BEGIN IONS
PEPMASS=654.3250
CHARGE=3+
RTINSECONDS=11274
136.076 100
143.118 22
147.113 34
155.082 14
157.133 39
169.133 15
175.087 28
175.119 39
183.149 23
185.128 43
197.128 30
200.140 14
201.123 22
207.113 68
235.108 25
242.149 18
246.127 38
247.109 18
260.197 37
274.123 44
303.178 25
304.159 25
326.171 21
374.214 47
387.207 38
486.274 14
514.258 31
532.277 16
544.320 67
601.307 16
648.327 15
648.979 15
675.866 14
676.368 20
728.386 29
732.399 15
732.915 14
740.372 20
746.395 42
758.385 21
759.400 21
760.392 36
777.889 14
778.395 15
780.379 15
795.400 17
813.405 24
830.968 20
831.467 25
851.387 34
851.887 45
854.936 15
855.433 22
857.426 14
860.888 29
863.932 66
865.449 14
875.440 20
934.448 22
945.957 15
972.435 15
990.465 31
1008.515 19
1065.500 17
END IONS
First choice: AYTALLDLKPGDEFEIK with a calcium ion in place of two protons (+37.947 Da); the site is not settled
Est. probability: 40%
Could also be: none close
Neutral mass: 1959.953 Da
Annotation: {"136.076": "imm(Y)", "147.113": "y1", "207.113": "a2", "235.108": "b2", "260.197": "y2", "514.258": "b9^2", "777.889": "y13^2", "778.395": "y13^2 isotope", "780.379": "y6", "813.405": "y14^2", "851.387": "b15^2", "851.887": "b15^2 isotope", "863.932": "y15^2", "934.448": "y8"}

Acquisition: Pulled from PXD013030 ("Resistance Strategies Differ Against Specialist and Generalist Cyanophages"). Conditions of this sample: organism: Synechococcus; treatment: cyanophage infection. Proteolysis: trypsin. Instrument and fragmentation method: Q Exactive, HCD.